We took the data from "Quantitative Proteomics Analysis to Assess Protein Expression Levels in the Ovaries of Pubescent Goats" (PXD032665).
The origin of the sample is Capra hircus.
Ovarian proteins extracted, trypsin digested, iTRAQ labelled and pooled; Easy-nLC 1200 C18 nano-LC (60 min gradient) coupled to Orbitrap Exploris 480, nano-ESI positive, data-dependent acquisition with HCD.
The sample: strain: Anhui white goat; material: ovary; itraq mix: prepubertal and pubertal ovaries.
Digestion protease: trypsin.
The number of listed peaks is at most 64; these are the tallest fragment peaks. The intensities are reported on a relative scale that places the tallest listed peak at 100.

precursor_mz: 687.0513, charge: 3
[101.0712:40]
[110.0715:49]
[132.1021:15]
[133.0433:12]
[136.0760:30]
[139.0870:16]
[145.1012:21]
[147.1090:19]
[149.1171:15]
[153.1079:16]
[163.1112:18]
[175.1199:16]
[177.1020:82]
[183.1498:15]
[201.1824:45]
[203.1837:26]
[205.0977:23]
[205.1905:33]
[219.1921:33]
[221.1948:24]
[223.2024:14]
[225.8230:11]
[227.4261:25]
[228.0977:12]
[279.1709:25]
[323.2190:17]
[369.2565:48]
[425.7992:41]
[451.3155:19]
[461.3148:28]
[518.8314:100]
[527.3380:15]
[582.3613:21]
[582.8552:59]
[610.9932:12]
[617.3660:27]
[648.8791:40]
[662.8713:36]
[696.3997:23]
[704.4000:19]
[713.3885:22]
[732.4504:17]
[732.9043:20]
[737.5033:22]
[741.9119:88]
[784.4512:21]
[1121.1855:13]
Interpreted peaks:
* 101.0712 = imm Q
* 132.1021 = y1
* 133.0433 = imm C(cam)
* 279.1709 = y2
* 369.2565 = b1++
* 425.7992 = b2++
* 461.3148 = b3++
* 518.8314 = b4++
* 582.8552 = b5++
* 662.8713 = b6++
* 704.4000 = b7-H2O++
* 713.3885 = b7++
* 732.9043 = b8-H2O++
* 737.5033 = b1
* 741.9119 = b8++
Suggested sequence: [iTRAQ8plex]-K[iTRAQ8plex]LADQC[Carbamidomethyl]TGLQGFL
Confidence in the match: 0.99
Also possible: none found
Mods: an iTRAQ 8-plex tag on the N-terminus, an iTRAQ 8-plex tag on K1 and carbamidomethylation on C6
Molecular formula: C77[13C]14H151N23[15N]2O26S
Precursor error: -3.5 ppm
Matched intensity: 43%
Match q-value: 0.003
Residues whose order the peaks leave open: L9-G11